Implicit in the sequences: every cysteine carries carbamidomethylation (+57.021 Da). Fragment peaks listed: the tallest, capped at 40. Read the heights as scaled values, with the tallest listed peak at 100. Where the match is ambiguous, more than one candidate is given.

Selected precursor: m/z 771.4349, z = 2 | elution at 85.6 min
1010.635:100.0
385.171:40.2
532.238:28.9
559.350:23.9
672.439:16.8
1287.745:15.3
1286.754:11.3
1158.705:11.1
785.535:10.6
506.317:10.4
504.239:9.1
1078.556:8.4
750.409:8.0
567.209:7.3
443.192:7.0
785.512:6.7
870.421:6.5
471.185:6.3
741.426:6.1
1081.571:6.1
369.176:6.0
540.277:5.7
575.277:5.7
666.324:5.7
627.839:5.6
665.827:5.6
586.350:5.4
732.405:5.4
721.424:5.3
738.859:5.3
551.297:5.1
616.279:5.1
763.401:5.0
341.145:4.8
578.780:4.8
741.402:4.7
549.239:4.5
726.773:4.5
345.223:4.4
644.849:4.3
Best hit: [+26.0157]-TQEFPQILTLIGR
ID confidence: 90%
Modified residues: an acetaldehyde adduct on the N-terminus; Theoretical neutral mass: 1540.8613 Da; Mass error: -3.9 ppm; Intensity explained: 51%; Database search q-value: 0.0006; Protein's organism: Homo sapiens; Neutral mass: 1540.855 Da; Order not shown by the fragments: T1-Q2, P5-I7, T9-L10, I11-R13
Fragment matches:
- 345.223: y3
- 559.350: y5
- 672.439: y6
- 1010.635: y9
- 1286.754: y11
- 385.171: b3
- 532.238: b4

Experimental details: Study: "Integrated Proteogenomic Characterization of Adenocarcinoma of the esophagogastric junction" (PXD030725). The biological source of the sample is Homo sapiens. The sample: material: esophagogastric junction tissue. Proteins were cut into peptides with trypsin. Instrument used: autoflex.